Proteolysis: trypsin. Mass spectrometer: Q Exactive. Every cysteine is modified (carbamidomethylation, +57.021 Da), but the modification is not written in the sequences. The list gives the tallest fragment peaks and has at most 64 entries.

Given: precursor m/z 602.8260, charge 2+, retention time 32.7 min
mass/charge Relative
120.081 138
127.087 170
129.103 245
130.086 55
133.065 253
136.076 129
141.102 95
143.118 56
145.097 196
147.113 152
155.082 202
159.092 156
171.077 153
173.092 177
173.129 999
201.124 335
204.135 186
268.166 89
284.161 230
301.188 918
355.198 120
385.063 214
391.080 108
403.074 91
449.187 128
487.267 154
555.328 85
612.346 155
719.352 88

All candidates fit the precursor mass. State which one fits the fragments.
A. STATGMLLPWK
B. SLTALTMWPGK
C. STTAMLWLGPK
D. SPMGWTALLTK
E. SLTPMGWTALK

Pick B, SLTALTMWPGK. The number of matched b and y ions is 1 for A, 6 for B, 2 for C, 1 for D and 2 for E.

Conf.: 0.99
Interpreted peaks: y1 = 147.11; y2 = 204.14; y3 = 301.19; y4 = 487.27; y6 = 719.35; b2 = 201.12; y1-18 = 129.10; y1-17 = 130.09; b3-18 = 284.16; b4-18 = 355.20; a2 = 173.13; internal PG-28 = 127.09; internal TA-28 = 145.10; internal PG = 155.08; internal TA = 173.09; imm(W) = 159.09